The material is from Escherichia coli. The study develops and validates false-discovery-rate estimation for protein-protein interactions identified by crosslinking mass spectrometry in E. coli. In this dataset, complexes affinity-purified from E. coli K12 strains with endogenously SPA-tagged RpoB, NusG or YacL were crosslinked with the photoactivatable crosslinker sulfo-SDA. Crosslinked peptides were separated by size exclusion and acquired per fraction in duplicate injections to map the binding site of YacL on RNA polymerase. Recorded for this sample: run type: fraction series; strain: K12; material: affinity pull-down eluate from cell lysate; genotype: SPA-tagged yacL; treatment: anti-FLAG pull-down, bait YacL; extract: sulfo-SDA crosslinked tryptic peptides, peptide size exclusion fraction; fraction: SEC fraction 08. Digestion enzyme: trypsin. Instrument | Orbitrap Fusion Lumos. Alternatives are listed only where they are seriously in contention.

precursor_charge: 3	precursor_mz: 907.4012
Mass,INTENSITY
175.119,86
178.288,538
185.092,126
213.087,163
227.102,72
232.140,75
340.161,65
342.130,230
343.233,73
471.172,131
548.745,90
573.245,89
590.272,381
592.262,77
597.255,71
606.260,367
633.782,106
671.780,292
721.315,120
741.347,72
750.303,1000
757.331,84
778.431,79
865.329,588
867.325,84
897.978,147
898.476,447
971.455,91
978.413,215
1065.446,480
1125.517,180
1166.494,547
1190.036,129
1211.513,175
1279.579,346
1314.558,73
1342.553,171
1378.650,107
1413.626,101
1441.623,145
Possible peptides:
- DPEEGGMRPNQMVLTSIDC(cam)PTC(cam)GR [99%]
Modifications: carbamidomethylation on C19 and carbamidomethylation on C22; Chemical formula: C108H178N34O40S4; Monoisotopic mass: 2719.1822 Da; Matched intensity: 78%; Backbone bonds with an ion: 14 of 23; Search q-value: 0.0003; From protein: DNA topoisomerase 1 (topA, P06612); Protein's organism: Escherichia coli; Neutral mass: 2719.182 Da
Annotation: 175.119 [y1], 185.092 [a2], 213.087 [b2], 227.102 [internal PE], 232.140 [y2], 340.161 [internal PNQ], 342.130 [b3], 471.172 [b4], 573.245 [y5-17], 590.272 [y5], 597.255 [b11-18^2], 606.260 [b11^2], 671.780 [b12^2], 721.315 [b13^2], 750.303 [y6], 865.329 [y7], 978.413 [y8], 1065.446 [y9], 1125.517 [y20^2], 1166.494 [y10], 1190.036 [y21^2], 1211.513 [b11], 1279.579 [y11], 1314.558 [a12], 1342.553 [b12], 1378.650 [y12], 1413.626 [a13], 1441.623 [b13]